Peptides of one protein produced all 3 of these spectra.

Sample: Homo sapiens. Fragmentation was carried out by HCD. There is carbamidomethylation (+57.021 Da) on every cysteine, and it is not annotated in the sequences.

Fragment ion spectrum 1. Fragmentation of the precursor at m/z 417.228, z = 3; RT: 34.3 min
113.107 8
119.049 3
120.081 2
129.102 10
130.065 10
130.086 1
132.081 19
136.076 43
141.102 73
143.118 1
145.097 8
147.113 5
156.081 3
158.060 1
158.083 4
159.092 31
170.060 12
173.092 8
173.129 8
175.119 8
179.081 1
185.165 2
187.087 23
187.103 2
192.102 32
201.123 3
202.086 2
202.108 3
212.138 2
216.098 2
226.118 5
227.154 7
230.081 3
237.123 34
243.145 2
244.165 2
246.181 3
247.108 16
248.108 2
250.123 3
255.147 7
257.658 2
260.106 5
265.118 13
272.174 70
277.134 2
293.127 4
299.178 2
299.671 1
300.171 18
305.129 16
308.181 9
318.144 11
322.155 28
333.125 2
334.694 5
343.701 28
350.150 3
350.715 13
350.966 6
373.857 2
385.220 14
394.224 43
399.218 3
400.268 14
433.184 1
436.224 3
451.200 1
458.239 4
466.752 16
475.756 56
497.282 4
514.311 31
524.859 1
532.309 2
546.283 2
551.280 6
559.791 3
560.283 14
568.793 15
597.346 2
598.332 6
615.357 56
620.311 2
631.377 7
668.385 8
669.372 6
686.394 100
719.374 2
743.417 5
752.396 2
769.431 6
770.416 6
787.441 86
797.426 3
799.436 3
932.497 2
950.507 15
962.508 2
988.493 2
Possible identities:
1. LWYTATNKPR - 0.99
Fragment assignments:
y6: 686.394
y7: 787.441
y2: 272.174
y8++: 475.756
y5: 615.357
immonium Y: 136.076
y7++: 394.224
internal-YT-CO: 237.123
immonium W: 159.092
y4: 514.311
y6++: 343.701
internal-WY-CO: 322.155
b2: 300.171
internal-YT-H2O: 247.108
y8-H2O++: 466.752
y8: 950.507
y9++: 568.793
y9-NH3++: 560.283
y7-H2O++: 385.220
y3: 400.268
internal-YT: 265.118
y5++: 308.181
y6-H2O: 668.385
y1: 175.119
internal-TA: 173.092
internal-TA-CO: 145.097
y2-NH3: 255.147
y6-NH3: 669.372
y5-NH3: 598.332
y7-H2O: 769.431
y7-NH3: 770.416
y6-H2O++: 334.694
y4-NH3: 497.282
y9-H2O++: 559.791
internal-WY: 350.150
y5-H2O: 597.346
internal-NK: 243.145
y4++: 257.658
y5-H2O++: 299.178
y8-H2O: 932.497
internal-TN: 216.098
internal-WYT-H2O: 433.184
y5-NH3++: 299.671
internal-WYT: 451.200

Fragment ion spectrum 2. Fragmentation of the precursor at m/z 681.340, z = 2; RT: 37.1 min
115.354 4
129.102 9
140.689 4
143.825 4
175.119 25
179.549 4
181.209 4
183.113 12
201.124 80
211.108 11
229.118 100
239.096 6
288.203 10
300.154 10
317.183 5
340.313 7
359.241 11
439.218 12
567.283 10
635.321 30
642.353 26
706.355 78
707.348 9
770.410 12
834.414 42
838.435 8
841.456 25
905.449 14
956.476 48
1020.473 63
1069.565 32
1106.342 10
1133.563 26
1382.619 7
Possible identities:
1. EVIDAQAEM[Oxidation]ALR - 0.99
Fragment assignments:
b2: 229.118
a2: 201.124
y6: 706.355
y9: 1020.473
y9-CH4SO: 956.476
y7: 834.414
y10-CH4SO: 1069.565
y5: 635.321
y6-CH4SO: 642.353
y10: 1133.563
y8-CH4SO: 841.456
y1: 175.119
y8: 905.449
b4-H2O: 439.218
y7-CH4SO: 770.410
y3: 359.241
b2-H2O: 211.108
internal-IDA: 300.154
y10++: 567.283
y2: 288.203

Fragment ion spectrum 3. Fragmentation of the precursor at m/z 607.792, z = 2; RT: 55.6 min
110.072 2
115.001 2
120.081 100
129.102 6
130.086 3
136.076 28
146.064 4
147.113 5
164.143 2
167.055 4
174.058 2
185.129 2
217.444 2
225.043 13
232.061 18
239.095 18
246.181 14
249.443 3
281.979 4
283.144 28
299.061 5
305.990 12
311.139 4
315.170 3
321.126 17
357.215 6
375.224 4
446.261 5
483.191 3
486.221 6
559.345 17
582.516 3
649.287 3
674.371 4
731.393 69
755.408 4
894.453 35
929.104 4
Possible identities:
1. [Acetyl]-MFYGDLAEVK - 0.99
Fragment assignments:
immonium F: 120.081
y7: 731.393
y8: 894.453
immonium Y: 136.076
internal-FY-CO: 283.144
y5: 559.345
b2: 321.126
y2: 246.181
y1-H2O: 129.102
y3-H2O: 357.215
y4: 446.261
y1: 147.113
y6: 674.371
internal-FY: 311.139
a1: 146.064
y3: 375.224
y1-NH3: 130.086
internal-FYGD: 483.191
b1: 174.058
internal-LA: 185.129

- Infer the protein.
  BTB/POZ domain-containing protein 6 (BTBD6, Q96KE9).

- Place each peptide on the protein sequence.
  MFYGDLAEVK (168-177), EVIDAQAEMALR (262-273), LWYTATNKPR (366-375).

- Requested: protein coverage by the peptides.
  32 of the 538 residues, or 6%.